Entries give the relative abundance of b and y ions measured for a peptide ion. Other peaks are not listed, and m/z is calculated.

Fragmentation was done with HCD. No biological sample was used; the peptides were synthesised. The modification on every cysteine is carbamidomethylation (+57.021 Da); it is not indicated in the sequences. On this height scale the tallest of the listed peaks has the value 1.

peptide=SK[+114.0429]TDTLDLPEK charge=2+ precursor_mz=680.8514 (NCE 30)
[147.113, 0.10][y1] [276.155, 0.07][y2] [330.177, 0.31][b2]
[373.208, 0.87][y3] [431.225, 0.12][b3] [486.292, 0.32][y4]
[546.252, 0.08][b4] [601.319, 0.15][y5] [637.335, 0.09][y10^2]
[647.299, 0.03][b5] [714.403, 0.08][y6] [760.384, 0.05][b6]
[815.451, 0.17][y7] [875.411, 0.09][b7] [930.478, 0.26][y8]
[988.495, 0.13][b8] [1031.526, 1.00][y9]

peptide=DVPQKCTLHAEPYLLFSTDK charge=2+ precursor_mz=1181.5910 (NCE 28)
[450.219, 0.11][y4] [597.288, 0.11][y5] [710.372, 0.05][y6]
[961.988, 0.11][y16^2] [1074.543, 1.00][y18^2] [1079.530, 0.11][b9]
[1083.572, 0.21][y9] [1108.538, 0.11][b19^2] [1124.078, 0.26][y19^2]
[1150.567, 0.11][b10] [1212.615, 0.05][y10] [1279.610, 0.11][b11]
[1283.652, 0.11][y11] [1420.711, 0.11][y12]

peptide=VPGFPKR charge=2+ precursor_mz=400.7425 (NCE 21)
[175.119, 0.01][y1] [197.128, 0.04][b2] [302.682, 0.02][y5^2]
[351.208, 1.00][y6^2] [400.267, 0.10][y3] [547.335, 0.01][y4]
[604.357, 0.14][y5] [701.409, 0.07][y6]

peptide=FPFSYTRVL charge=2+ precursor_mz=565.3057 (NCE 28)
[132.102, 0.03][y1] [231.170, 0.01][y2] [245.128, 0.33][b2]
[387.271, 0.02][y3] [392.197, 0.07][b3] [443.245, 0.05][y7^2]
[450.224, 0.05][b7^2] [479.229, 0.03][b4] [488.319, 0.10][y4]
[491.771, 1.00][y8^2] [499.758, 0.04][b8^2] [651.382, 0.20][y5]
[738.414, 0.64][y6] [885.483, 0.86][y7] [982.536, 0.18][y8]

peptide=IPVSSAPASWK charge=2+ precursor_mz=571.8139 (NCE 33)
[147.113, 0.07][y1] [211.144, 0.32][b2] [310.213, 0.89][b3]
[330.179, 0.03][y6^2] [333.192, 0.07][y2] [373.695, 0.21][y7^2]
[397.245, 0.02][b4] [420.224, 0.09][y3] [491.261, 0.11][y4]
[515.272, 0.45][y10^2] [588.314, 0.36][y5] [659.351, 0.16][y6]
[746.383, 1.00][y7] [833.415, 1.00][y8] [932.484, 0.42][y9]
[1029.536, 0.14][y10]

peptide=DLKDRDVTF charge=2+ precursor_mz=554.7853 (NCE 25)
[166.086, 0.36][y1] [229.118, 0.12][b2] [267.134, 0.45][y2]
[372.188, 0.06][b6^2] [421.722, 0.12][b7^2] [440.730, 0.61][y7^2]
[472.240, 0.76][b4] [497.272, 1.00][y8^2] [628.341, 0.05][b5]
[637.330, 0.09][y5] [743.368, 0.14][b6] [752.357, 0.39][y6]
[842.437, 0.38][b7] [880.452, 0.30][y7] [943.484, 0.18][b8]

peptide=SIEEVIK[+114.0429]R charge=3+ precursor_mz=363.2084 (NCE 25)
[175.119, 0.34][y1] [201.123, 0.51][b2] [209.132, 0.03][y2^2]
[265.674, 0.16][y3^2] [315.208, 0.19][y4^2] [330.166, 0.09][b3]
[417.257, 1.00][y2] [444.251, 0.04][y6^2] [459.209, 0.15][b4]
[530.341, 0.88][y3] [558.277, 0.03][b5] [629.409, 0.69][y4]
[758.452, 0.15][y5]

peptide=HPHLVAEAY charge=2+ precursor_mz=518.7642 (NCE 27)
[182.081, 1.00][y1] [235.119, 0.16][b2] [253.118, 0.61][y2]
[292.669, 0.11][b5^2] [328.187, 0.24][b6^2] [372.178, 0.05][b3]
[392.709, 0.88][b7^2] [428.227, 0.55][b8^2] [485.262, 0.12][b4]
[584.330, 0.19][b5] [655.367, 0.19][b6] [784.410, 0.64][b7]
[802.409, 0.04][y7] [855.447, 0.63][b8]

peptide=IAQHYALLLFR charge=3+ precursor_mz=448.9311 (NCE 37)
[175.119, 0.56][y1] [185.128, 0.14][b2] [313.187, 0.04][b3]
[322.187, 0.47][y2] [435.271, 0.83][y3] [450.246, 0.13][b4]
[516.803, 0.20][y8^2] [548.355, 0.69][y4] [613.309, 0.17][b5]
[616.351, 0.02][y10^2] [661.440, 0.43][y5] [684.346, 0.33][b6]
[732.477, 0.90][y6] [797.430, 0.09][b7] [895.540, 1.00][y7]
[1032.599, 0.26][y8]

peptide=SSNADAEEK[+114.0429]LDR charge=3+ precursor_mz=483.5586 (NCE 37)
[175.071, 0.50][b2] [175.119, 0.98][y1] [290.146, 0.57][y2]
[403.230, 1.00][y3] [487.749, 0.09][y7^2] [645.368, 0.71][y4]
[774.410, 0.77][y5] [903.453, 0.65][y6] [974.490, 0.61][y7]
[1089.517, 0.71][y8] [1160.554, 0.11][y9]

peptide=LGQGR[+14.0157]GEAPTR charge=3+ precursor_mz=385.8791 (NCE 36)
[171.113, 0.09][b2] [175.119, 0.39][y1] [187.113, 0.01][y3^2]
[276.167, 0.02][y2] [356.193, 0.12][b4] [373.219, 0.16][y3]
[392.209, 0.08][b8^2] [429.233, 0.17][y8^2] [444.257, 0.25][y4]
[493.262, 0.19][y9^2] [521.773, 1.00][y10^2] [573.299, 0.02][y5]
[630.321, 0.29][y6] [783.411, 0.05][b8]

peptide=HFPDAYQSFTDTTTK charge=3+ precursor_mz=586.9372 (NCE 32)
[147.113, 0.04][y1] [248.160, 0.08][y2] [284.629, 0.02][b5^2]
[285.135, 0.51][b2] [349.208, 0.08][y3] [366.161, 0.04][b6^2]
[407.203, 0.02][y7^2] [430.190, 0.02][b7^2] [450.256, 0.15][y4]
[473.706, 0.02][b8^2] [497.214, 0.13][b4] [565.283, 0.15][y5]
[568.251, 1.00][b5] [666.330, 0.46][y6] [731.315, 0.43][b6]
[813.399, 0.25][y7] [859.373, 0.08][b7] [900.431, 0.54][y8]
[946.405, 0.05][b8] [1028.490, 0.08][y9]